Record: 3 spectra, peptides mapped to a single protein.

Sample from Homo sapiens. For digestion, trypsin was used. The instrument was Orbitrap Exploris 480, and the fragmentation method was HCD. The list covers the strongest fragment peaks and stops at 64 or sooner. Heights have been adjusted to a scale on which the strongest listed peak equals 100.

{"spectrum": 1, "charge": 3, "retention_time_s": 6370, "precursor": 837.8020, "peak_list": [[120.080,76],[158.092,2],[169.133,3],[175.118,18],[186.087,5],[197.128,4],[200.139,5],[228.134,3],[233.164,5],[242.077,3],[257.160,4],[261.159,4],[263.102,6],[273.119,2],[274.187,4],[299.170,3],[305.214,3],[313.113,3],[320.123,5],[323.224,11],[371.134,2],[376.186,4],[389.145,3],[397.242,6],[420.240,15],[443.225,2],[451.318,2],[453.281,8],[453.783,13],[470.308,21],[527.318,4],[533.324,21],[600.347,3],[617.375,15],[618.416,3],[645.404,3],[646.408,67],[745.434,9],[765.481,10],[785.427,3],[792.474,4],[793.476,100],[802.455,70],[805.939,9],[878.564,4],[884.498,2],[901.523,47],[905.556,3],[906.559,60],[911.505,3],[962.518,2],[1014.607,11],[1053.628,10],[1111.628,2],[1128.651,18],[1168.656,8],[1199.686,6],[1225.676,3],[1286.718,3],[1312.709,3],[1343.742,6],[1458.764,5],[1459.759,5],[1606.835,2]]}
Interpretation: (+304.21)-DILFLFDGSANLVGQFPVVR (confidence 0.99)
Peak assignments: Imm-F (120.080), y1-NH3+ (158.092), int PV-CO (169.133), y1+ (175.118), int AN (186.087), int PV (197.128), int NL-CO (200.139), int NL (228.134), int LF-CO (233.164), y2-NH3+ (257.160), int LF (261.159), int FD (263.102), int SAN (273.119), y2+ (274.187), int ANL (299.170), cleaved tag (305.214), int FDG (320.123), int LFD (376.186), b1+ (420.240), y4-NH3+ (453.281), y4+ (470.308), b2+ (533.324), y11++ (600.347), y5+ (617.375), a3+ (618.416), b3+ (646.408), y6+ (745.434), a4+ (765.481), y7-NH3+ (785.427), b4+ (793.476), y7+ (802.455), a5+ (878.564), y8-NH3+ (884.498), y8+ (901.523), b5+ (906.559), y9+ (1014.607), b6+ (1053.628), y10-NH3+ (1111.628), y10+ (1128.651), b7+ (1168.656), y11+ (1199.686), b8+ (1225.676), y12+ (1286.718), b9+ (1312.709), y13+ (1343.742), y14+ (1458.764), y14+ iso1 (1459.759)

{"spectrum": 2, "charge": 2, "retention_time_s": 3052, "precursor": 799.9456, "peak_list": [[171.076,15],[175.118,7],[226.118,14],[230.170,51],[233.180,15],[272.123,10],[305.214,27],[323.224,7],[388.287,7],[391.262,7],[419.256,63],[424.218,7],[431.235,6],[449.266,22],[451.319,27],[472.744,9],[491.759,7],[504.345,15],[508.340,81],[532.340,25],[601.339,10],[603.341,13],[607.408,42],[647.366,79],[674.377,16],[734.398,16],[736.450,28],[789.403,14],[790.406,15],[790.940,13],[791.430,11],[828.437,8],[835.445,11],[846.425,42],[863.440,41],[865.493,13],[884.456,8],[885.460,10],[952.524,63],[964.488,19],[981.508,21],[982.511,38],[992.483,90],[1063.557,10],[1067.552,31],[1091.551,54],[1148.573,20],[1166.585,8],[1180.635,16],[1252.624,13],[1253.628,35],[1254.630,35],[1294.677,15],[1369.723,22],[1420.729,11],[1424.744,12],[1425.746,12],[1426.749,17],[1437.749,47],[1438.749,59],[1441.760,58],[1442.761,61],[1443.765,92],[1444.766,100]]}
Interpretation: (+304.21)-NIDSEEVGK(+304.21) (confidence 0.99)
Peak assignments: cleaved tag (305.214), a1+ (391.262), b1+ (419.256), y1+ (451.319), a2+ (504.345), y2+ (508.340), b2+ (532.340), y3+ (607.408), b3+ (647.366), b4+ (734.398), y4+ (736.450), precursor-H2O++ (790.940), precursor-NH3++ (791.430), a5+ (835.445), b5+ (863.440), y5+ (865.493), y6+ (952.524), a6+ (964.488), b6+ (992.483), a7+ (1063.557), y7+ (1067.552), b7+ (1091.551), b8+ (1148.573), y8+ (1180.635)

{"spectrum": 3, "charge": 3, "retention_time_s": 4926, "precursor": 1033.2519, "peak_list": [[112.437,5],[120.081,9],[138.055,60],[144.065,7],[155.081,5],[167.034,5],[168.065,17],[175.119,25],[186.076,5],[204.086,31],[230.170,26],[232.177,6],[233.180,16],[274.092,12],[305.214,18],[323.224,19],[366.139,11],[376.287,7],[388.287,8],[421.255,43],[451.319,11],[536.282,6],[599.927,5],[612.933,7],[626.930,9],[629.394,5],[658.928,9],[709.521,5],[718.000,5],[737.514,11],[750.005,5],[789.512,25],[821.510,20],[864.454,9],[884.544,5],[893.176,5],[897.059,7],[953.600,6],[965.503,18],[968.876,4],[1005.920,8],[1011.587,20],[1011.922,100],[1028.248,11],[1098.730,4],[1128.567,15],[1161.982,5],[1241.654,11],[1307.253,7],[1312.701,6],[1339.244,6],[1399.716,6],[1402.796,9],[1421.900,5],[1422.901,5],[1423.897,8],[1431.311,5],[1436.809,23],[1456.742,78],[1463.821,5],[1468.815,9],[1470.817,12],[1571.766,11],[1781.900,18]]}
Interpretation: (+304.21)-K(+304.21)M(+15.99)K(+304.21)PLDGSALYTGSALDFVR (confidence 0.99)
Peak assignments: Imm-F (120.081), y1+ (175.119), cleaved tag (305.214), y3+ (421.255), y4+ (536.282), b3++ (658.928), a1+ (709.521), b1+ (737.514), b6++ (821.510), y8+ (864.454), b2+ (884.544), y9+ (965.503), precursor-CH4SO+++ (1011.922), y10+ (1128.567), y11+ (1241.654), b17++ (1339.244), y13+ (1399.716), y14+ (1456.742), y15+ (1571.766), y17+ (1781.900)

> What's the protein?
Collagen alpha-3(VI) chain (COL6A3, P12111).